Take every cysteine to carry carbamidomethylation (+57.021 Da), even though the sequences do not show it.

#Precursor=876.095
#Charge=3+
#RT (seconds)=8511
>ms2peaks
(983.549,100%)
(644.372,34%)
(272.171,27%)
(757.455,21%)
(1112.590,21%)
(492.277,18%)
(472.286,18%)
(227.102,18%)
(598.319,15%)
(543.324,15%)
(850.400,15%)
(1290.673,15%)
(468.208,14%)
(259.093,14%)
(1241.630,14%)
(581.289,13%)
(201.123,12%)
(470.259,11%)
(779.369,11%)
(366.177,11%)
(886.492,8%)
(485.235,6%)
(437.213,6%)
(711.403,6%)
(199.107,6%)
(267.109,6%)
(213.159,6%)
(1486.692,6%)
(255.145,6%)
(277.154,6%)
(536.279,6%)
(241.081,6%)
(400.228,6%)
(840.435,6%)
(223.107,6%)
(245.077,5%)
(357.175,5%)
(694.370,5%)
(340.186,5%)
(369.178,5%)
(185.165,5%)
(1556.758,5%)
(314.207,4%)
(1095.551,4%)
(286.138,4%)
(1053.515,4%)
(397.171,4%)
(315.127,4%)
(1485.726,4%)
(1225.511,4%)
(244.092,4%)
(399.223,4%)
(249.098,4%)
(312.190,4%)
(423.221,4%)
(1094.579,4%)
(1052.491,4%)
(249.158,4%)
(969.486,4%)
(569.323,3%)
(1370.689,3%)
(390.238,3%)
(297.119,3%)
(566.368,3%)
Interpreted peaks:
- 272.171: y2
- 472.286: y4
- 543.324: y5
- 644.372: y6
- 757.455: y7
- 886.492: y8
- 983.549: y9
- 492.277: y9 2+
- 1112.590: y10
- 1241.630: y11
- 1370.689: y12
- 1556.758: y14
- 315.127: b3
- 485.235: b5
- 598.319: b6
- 711.403: b7
- 840.435: b8
- 969.486: b9
- 255.145: y2-NH3
- 1094.579: y10-H2O
- 297.119: b3-H2O
- 397.171: b4-NH3
- 468.208: b5-NH3
- 581.289: b6-NH3
- 694.370: b7-NH3
- 1053.515: b10-NH3
- 199.107: int EP-CO
- 201.123: int SL
- 227.102: int EP
- 241.081: int EE-H2O
- 245.077: int DE
- 259.093: int EE
- 286.138: int ADV
- 340.186: int PEL
- 357.175: int ADVA
- 399.223: int DVAL
Best candidate: QADVALLEETADEEEPELTASLPR (99%)
Molecular formula: C111H180N28O45 | Theoretical neutral mass: 2625.2657 Da | Backbone bonds with an ion: 17 of 23 | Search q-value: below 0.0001 | Protein: E3 ubiquitin-protein ligase TRIM32 (Trim32, Q8CH72) | Taxon: Mus musculus

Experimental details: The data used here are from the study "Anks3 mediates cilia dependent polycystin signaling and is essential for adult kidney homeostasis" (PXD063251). The material is from Mus musculus. Anti-Anks3 immunoprecipitation with Protein G magnetic beads; SDS-PAGE, 75 kDa band excised, in-gel reduction, alkylation and trypsin digestion; nanoACQUITY C18 nanoLC, Orbitrap HCD MS/MS, label-free quantitation, triplicate injections. Recorded for this sample: strain: Pkd1 flox/flox; Pax8rtTA; TetOCre; material: primary kidney cell culture; extract: anti-Anks3 immunoprecipitate, 75 kDa gel band. Proteins were proteolysed with trypsin. The instrument in this experiment was Q Exactive Plus.